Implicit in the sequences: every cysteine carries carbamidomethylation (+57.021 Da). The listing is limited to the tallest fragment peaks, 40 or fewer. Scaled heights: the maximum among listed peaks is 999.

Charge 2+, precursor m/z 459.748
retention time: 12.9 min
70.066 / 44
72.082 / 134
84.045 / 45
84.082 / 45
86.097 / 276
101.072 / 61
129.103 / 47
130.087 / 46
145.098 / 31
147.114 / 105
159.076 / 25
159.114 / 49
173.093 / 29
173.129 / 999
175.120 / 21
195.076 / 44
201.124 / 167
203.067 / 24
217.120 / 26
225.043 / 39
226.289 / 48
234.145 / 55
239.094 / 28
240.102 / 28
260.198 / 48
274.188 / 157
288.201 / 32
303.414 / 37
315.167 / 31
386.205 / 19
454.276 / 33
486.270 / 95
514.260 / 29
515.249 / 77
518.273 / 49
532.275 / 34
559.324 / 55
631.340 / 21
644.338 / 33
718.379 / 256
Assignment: SISVQQEK
Reliability: 0.80
Ions assigned:
70.066 / 44 (none)
72.082 / 134 (immonium V)
84.045 / 45 (immonium E-18)
84.082 / 45 (immonium K-17)
86.097 / 276 (immonium L/I)
101.072 / 61 (immonium Q)
129.103 / 47 (y1-18)
130.087 / 46 (y1-17)
145.098 / 31 (none)
147.114 / 105 (y1)
159.076 / 25 (none)
159.114 / 49 (none)
173.093 / 29 (none)
173.129 / 999 (a2)
175.120 / 21 (none)
195.076 / 44 (none)
201.124 / 167 (b2)
203.067 / 24 (none)
217.120 / 26 (none)
225.043 / 39 (none)
226.289 / 48 (none)
234.145 / 55 (none)
239.094 / 28 (none)
240.102 / 28 (none)
260.198 / 48 (none)
274.188 / 157 (none)
288.201 / 32 (none)
303.414 / 37 (none)
315.167 / 31 (internal-SVQ)
386.205 / 19 (y3-18)
454.276 / 33 (none)
486.270 / 95 (none)
514.260 / 29 (y4-18)
515.249 / 77 (y4-17)
518.273 / 49 (none)
532.275 / 34 (y4)
559.324 / 55 (none)
631.340 / 21 (y5)
644.338 / 33 (none)
718.379 / 256 (y6)

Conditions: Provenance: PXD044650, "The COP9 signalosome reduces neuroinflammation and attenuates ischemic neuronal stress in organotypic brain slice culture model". Sample from Mus musculus. Proteomics of BV2 mouse microglial cells treated with the NEDDylation-modifying drugs MLN4924 or CSN5i-3, compared with solvent control, to assess how CSN5 activity changes the microglial proteome. Cells were treated for 6 h under basal culture conditions. Recorded for this sample: strain: BV2; material: BV2 microglial cells lysate; time: 6 h. The peptides result from digestion with trypsin. Instrument of acquisition: Q Exactive HF.